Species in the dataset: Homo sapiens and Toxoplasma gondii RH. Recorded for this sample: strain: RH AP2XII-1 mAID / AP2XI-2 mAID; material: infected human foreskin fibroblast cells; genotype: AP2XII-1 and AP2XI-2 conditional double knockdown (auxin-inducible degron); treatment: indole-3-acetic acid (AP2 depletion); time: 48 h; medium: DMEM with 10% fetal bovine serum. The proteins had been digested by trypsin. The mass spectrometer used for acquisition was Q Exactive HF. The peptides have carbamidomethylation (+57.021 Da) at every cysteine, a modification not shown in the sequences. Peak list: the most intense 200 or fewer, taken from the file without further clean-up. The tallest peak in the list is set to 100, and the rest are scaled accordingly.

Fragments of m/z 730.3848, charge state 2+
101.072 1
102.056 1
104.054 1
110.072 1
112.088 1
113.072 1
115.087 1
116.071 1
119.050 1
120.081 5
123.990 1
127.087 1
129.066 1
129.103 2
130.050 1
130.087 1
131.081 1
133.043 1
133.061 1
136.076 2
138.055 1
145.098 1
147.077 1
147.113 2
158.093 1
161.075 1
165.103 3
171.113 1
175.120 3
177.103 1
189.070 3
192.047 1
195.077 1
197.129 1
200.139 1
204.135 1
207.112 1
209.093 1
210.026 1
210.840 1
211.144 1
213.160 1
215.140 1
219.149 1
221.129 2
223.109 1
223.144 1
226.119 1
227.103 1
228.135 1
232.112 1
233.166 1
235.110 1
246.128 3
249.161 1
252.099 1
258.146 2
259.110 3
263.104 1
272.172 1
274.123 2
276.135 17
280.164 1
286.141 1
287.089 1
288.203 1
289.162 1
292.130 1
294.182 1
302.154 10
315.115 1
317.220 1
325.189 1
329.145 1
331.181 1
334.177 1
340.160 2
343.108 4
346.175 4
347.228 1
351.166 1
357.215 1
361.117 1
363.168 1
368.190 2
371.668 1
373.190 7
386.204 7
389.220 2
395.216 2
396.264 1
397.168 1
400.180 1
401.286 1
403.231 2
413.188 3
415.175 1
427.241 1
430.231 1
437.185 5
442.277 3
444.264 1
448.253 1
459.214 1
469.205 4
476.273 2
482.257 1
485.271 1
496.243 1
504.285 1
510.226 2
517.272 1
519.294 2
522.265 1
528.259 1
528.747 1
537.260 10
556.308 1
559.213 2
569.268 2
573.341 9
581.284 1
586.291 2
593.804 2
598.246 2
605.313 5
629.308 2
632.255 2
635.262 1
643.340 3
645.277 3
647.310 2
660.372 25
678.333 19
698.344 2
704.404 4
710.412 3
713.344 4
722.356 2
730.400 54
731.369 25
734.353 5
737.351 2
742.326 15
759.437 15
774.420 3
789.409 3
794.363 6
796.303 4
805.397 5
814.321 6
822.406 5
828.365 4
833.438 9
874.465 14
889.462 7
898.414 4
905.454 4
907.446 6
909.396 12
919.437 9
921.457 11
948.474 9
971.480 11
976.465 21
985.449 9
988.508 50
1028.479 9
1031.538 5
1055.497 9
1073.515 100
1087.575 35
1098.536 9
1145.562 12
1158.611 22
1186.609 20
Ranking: {"GMLAVNDVSGLQQK": "99%"}
Modified residues: none
Molecular formula: C61H106N18O21S
Calculated mass: 1458.7501 Da
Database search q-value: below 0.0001
Protein: Probable rRNA-processing protein EBP2 homolog (BN1205_005260, A0A125YJP4)
Organism: Toxoplasma gondii
Order not shown by the fragments: G1-M2, G10-L11
Annotation: 988.508 y9, 1087.575 y10, 660.372 y6, 1158.611 y11, 759.437 y7, 874.465 y8, 971.480 y9-NH3, 302.154 b3, 573.341 y5, 386.204 y3-NH3, 373.190 b4, 189.070 b2, 643.340 y6-NH3, 129.103 y1-H2O, 403.231 y3, 147.113 y1, 258.146 y2-NH3, 329.145 int. VND, 161.075 a2, 556.308 y5-NH3, 357.215 int. VSGL, 130.087 y1-NH3, 101.072 imm(Q), 104.054 imm(M)